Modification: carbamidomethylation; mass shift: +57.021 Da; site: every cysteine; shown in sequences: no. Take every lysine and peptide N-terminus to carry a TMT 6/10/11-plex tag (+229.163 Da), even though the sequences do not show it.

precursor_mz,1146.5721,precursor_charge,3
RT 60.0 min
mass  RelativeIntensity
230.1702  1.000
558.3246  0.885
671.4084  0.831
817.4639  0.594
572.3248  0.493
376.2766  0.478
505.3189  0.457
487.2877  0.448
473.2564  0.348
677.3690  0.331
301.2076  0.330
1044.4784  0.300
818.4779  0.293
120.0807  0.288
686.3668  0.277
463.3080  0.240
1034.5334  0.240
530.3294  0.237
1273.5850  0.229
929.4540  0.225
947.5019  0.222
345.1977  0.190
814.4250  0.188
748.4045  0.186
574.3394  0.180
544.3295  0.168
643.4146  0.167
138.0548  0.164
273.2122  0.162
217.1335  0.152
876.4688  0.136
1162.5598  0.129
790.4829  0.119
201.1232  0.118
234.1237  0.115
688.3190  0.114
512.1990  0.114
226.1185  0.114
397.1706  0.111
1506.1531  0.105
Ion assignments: y1 376.2766, y2 505.3189, y4 677.3690, y5 748.4045, y6 876.4688, y7 947.5019, y8 1034.5334, b1 345.1977, b2 473.2564, b3 572.3248, b4 686.3668, b5 814.4250, b6 929.4540, b7 1044.4784, b9 1273.5850, a3 544.3295, int. LS 201.1232, imm(F) 120.0807, intact tag 230.1702
Assignment: DQVNQDDTQTSQNFLDIVLSAQAGDEK (0.99)
Mods: only the fixed ones | Chemical formula: C139[13C]8H235N37[15N]2O55 | Calculated monoisotopic mass: 3436.7000 Da | Intensity explained: 51% | Backbone bonds with an ion: 15 of 26 | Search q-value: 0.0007 | Protein match: Cytochrome P450 4X1 (Cyp4x1, Q8K4D6) | Species: Rattus norvegicus | Measured neutral mass: 3436.694 Da | Residues whose order the peaks leave open: T8-Q9, T10-L19, G24-D25

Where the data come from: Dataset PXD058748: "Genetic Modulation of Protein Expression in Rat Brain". Organism(s): Rattus norvegicus. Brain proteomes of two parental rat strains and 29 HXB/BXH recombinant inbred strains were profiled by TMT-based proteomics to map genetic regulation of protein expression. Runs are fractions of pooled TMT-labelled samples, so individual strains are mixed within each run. Experimental condition: material: whole brain. Cleaved with trypsin. Fragmentation: HCD; instrument: Orbitrap Fusion.